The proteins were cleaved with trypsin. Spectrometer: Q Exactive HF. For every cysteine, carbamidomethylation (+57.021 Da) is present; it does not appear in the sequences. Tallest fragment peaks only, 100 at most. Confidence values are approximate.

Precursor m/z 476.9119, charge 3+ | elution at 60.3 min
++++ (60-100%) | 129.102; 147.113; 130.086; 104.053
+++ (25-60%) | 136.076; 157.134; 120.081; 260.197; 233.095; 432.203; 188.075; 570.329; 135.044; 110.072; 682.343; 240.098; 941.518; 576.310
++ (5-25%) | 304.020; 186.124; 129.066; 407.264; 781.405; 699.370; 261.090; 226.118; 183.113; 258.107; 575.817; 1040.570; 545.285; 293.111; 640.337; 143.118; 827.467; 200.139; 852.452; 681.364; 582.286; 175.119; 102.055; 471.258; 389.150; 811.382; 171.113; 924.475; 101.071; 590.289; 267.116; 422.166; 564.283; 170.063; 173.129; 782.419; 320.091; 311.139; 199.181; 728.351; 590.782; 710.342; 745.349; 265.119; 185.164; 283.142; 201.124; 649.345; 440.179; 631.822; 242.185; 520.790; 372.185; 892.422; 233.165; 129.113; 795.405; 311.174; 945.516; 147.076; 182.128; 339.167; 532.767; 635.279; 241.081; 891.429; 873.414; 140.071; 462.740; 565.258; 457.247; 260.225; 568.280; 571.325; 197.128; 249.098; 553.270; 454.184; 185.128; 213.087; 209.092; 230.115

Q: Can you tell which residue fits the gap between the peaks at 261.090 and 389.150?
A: The gap amounts to 128.060; the matching residue is glutamine (Q) at residue mass 128.059.

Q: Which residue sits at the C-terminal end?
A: Lysine [K].

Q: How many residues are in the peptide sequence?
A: It has 11 residues.

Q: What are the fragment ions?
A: 147.113 -> y1 | 260.197 -> y2 | 407.264 -> y3 | 570.329 -> y4 | 699.370 -> y5 | 827.467 -> y6 | 941.518 -> y7 | 471.258 -> y7++ | 1040.570 -> y8 | 520.790 -> y8++ | 649.345 -> y10++ | 261.090 -> b2 | 389.150 -> b3 | 129.102 -> y1-H2O | 130.086 -> y1-NH3 | 242.185 -> y2-H2O | 681.364 -> y5-H2O | 682.343 -> y5-NH3 | 924.475 -> y7-NH3 | 462.740 -> y7-NH3++ | 575.817 -> y9-H2O++ | 576.310 -> y9-NH3++ | 640.337 -> y10-H2O++ | 233.095 -> a2 | 230.115 -> internal EQ-CO | 240.098 -> internal EQ-H2O | 258.107 -> internal EQ | 265.119 -> internal EY-CO | 283.142 -> internal YF-CO | 293.111 -> internal EY | 311.139 -> internal YF | 372.185 -> internal NKE | 440.179 -> internal EYF | 568.280 -> internal KEYF | 101.071 -> imm Q | 102.055 -> imm E | 104.053 -> imm M | 120.081 -> imm F | 136.076 -> imm Y

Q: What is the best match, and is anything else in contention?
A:
* MEQVNKEYFLK: firm

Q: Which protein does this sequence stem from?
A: Lon protease (lon, A0AAI8ML68), residues 218 to 228.

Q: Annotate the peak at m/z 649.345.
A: It is y10++ at m/z 649.345: the last 10 residues (EQVNKEYFLK), charge 2+.

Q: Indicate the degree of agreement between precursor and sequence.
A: Calculated m/z 476.9112 implies an error of +1.4 ppm.

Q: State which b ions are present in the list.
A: b2 and b3.